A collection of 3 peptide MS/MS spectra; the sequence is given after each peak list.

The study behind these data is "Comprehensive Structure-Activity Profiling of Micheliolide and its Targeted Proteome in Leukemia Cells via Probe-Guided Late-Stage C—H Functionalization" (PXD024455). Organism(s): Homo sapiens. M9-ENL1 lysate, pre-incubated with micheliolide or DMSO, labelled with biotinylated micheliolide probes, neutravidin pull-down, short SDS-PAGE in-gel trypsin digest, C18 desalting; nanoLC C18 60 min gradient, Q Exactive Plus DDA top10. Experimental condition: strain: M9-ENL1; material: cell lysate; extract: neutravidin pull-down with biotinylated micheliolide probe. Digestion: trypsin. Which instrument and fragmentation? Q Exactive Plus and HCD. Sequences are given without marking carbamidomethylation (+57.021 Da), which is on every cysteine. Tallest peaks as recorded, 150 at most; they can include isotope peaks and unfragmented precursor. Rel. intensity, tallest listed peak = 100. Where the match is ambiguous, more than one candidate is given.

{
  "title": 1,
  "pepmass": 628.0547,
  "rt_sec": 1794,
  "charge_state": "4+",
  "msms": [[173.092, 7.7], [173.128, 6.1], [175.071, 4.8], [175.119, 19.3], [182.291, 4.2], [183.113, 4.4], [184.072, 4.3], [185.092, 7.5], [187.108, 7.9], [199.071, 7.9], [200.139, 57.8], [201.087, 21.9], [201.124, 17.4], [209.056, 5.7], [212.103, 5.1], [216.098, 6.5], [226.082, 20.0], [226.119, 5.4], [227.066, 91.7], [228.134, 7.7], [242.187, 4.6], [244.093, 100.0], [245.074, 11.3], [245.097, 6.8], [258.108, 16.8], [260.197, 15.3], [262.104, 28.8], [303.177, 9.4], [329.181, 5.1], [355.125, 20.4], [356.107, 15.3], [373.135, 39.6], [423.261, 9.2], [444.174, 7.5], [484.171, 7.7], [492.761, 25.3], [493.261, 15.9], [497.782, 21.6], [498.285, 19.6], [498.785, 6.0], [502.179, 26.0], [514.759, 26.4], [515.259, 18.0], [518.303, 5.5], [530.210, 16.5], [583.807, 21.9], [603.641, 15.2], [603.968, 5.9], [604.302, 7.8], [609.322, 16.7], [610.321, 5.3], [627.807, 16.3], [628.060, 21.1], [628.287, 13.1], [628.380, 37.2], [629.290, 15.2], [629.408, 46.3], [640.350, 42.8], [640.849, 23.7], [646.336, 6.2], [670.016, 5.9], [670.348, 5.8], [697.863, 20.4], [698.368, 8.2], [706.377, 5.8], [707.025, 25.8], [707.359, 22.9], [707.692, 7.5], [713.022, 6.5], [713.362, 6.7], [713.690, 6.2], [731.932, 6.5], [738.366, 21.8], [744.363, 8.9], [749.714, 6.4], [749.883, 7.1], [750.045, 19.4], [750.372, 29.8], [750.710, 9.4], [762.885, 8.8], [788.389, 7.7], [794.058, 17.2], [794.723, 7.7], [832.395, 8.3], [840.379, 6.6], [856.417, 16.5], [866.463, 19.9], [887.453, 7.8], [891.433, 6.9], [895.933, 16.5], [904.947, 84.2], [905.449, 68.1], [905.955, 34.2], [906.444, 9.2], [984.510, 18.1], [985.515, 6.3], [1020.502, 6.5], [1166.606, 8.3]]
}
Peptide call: [Acetyl]-SDQEAKPSTEDLGDKKEGEYIK, almost certain, 99%
Formula: C106H169N27O43 | Taxon: Homo sapiens
Fragment annotation: 173.092 int. EA-CO; 185.092 int. PS; 200.139 int. AK; 201.087 int. EA; 216.098 int. DQ-CO; 227.066 b2-H2O+; 242.187 y2-H2O+; 244.093 int. DQ; 245.074 b2+; 245.097 int. DQ 13C; 258.108 int. QE; 260.197 y2+; 329.181 int. EAK; 355.125 b3-H2O+; 356.107 b3-NH3+; 373.135 b3+; 423.261 y3+; 444.174 int. DQEA; 484.171 b4-H2O+; 497.782 y8++; 498.285 y8++ 13C; 498.785 y8++ 13C2; 502.179 b4+; 530.210 int. PSTED; 583.807 y10++; 603.641 y16+++; 609.322 y5+; 610.321 y5+ 13C; 640.350 y11++; 640.849 y11++ 13C; 646.336 y17+++; 670.016 y18+++; 670.348 y18+++ 13C; 697.863 y12++; 698.368 y12++ 13C; 713.022 y19+++; 713.362 y19+++ 13C; 713.690 y19+++ 13C2; 738.366 y6+; 794.058 y21+++; 856.417 y15++; 866.463 y7+; 895.933 y16-H2O++; 904.947 y16++; 905.449 y16++ 13C; 905.955 y16++ 13C2; 1166.606 y10+

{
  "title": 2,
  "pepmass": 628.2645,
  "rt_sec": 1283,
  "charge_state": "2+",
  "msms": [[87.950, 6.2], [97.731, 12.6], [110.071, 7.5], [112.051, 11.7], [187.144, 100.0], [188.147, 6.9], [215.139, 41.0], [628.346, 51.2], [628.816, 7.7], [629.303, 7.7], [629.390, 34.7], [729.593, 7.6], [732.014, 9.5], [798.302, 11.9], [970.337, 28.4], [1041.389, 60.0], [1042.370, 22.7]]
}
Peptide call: TLAGDSSSDCSR, highly likely, 90%
Formula: C46H78N16O23S | Taxon: Homo sapiens
Fragment annotation: 187.144 a2+; 188.147 a2+ 13C; 215.139 b2+; 798.302 y7+; 970.337 y9+; 1041.389 y10+

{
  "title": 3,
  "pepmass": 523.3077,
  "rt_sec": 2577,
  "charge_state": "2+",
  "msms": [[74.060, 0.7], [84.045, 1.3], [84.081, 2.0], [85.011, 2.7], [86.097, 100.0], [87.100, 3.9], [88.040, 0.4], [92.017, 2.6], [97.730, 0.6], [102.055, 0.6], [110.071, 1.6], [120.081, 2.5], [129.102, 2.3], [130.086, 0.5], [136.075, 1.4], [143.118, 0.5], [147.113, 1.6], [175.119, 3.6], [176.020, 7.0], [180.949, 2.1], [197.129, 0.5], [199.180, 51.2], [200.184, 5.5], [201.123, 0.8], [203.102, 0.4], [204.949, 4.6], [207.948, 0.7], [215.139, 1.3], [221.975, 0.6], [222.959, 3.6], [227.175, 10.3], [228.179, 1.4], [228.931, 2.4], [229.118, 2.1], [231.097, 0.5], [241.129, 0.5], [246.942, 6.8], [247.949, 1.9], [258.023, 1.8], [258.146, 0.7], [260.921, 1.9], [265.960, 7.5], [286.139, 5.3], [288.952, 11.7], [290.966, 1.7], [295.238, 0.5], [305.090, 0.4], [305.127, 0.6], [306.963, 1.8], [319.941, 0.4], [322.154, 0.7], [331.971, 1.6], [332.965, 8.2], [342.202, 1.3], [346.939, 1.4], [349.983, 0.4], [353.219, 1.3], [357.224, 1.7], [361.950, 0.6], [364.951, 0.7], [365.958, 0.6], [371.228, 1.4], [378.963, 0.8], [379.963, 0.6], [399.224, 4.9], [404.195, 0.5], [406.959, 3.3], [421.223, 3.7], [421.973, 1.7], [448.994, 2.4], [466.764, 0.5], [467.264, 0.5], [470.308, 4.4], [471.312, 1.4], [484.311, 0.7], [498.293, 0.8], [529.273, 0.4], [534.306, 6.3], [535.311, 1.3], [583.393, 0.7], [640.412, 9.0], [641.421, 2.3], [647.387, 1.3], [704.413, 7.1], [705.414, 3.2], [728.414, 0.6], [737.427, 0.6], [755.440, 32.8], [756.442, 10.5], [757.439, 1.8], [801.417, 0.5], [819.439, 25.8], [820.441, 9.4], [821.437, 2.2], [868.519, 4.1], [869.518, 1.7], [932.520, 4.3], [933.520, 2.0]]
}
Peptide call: IIDGLLVM[Oxidation]R, almost certain, 99%
Formula: C46H84N12O13S | Taxon: Homo sapiens
Fragment annotation: 86.097 immonium L/I; 87.100 immonium L/I 13C; 88.040 immonium D; 175.119 y1+; 199.180 a2+; 200.184 a2+ 13C; 201.123 int. ID-CO; 227.175 b2+; 228.179 b2+ 13C; 229.118 int. ID; 286.139 int. IDG; 305.127 y2-NH3+; 322.154 y2+; 342.202 b3+; 357.224 y3-CH4SO+; 371.228 a4+; 399.224 b4+; 404.195 y3-NH3+; 421.223 y3+; 466.764 y8++; 467.264 y8++ 13C; 470.308 y4-CH4SO+; 471.312 y4-CH4SO+ 13C; 534.306 y4+; 535.311 y4+ 13C; 583.393 y5-CH4SO+; 640.412 y6-CH4SO+; 641.421 y6-CH4SO+ 13C; 647.387 y5+; 704.413 y6+; 705.414 y6+ 13C; 755.440 y7-CH4SO+; 756.442 y7-CH4SO+ 13C; 757.439 y7-CH4SO+ 13C2; 819.439 y7+; 820.441 y7+ 13C; 868.519 y8-CH4SO+; 869.518 y8-CH4SO+ 13C; 932.520 y8+; 933.520 y8+ 13C